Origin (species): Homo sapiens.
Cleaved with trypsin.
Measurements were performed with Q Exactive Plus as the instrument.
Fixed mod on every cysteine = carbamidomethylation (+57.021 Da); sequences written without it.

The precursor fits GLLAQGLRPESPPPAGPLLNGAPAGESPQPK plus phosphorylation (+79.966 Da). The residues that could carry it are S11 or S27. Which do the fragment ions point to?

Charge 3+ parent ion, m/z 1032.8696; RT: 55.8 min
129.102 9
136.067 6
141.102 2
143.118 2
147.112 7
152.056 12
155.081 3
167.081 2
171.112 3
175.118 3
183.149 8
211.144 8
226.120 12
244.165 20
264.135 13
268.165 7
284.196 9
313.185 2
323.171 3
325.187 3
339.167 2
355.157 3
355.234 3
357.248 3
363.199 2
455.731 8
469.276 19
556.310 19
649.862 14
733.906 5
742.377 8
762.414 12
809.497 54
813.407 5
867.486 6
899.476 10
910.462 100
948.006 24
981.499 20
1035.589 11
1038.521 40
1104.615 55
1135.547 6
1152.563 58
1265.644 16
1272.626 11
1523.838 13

Agreement with y(9) at 910.462, y(11) at 1038.521 and y(12) at 1152.563 is found for S11 but not for S27. Localized to S11: GLLAQGLRPES[+79.9663]PPPAGPLLNGAPAGESPQPK.

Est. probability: 0.99
Marked peaks: 147.112 y(1); 244.165 y(2); 469.276 y(4); 556.310 y(5); 742.377 y(7); 813.407 y(8); 910.462 y(9); 455.731 y(9)(2+); 981.499 y(10); 1038.521 y(11); 1152.563 y(12); 1265.644 y(13); 899.476 y(19)(2+); 948.006 y(20)(2+); 171.112 b(2); 284.196 b(3); 355.234 b(4); 809.497 b(8); 1035.589 b(10); 129.102 y(1)-18; 1104.615 b(11)-98; 649.862 b(13)-98(2+); 733.906 b(15)-98(2+); 1523.838 b(16)-98; 762.414 b(16)-98(2+); 867.486 b(18)-98(2+); 143.118 a(2); 155.081 internal-GP; 183.149 internal-PL-28; 211.144 internal-PL; 226.120 internal-PQ; 268.165 internal-GPL; 313.185 internal-LAQ; 323.171 internal-PQP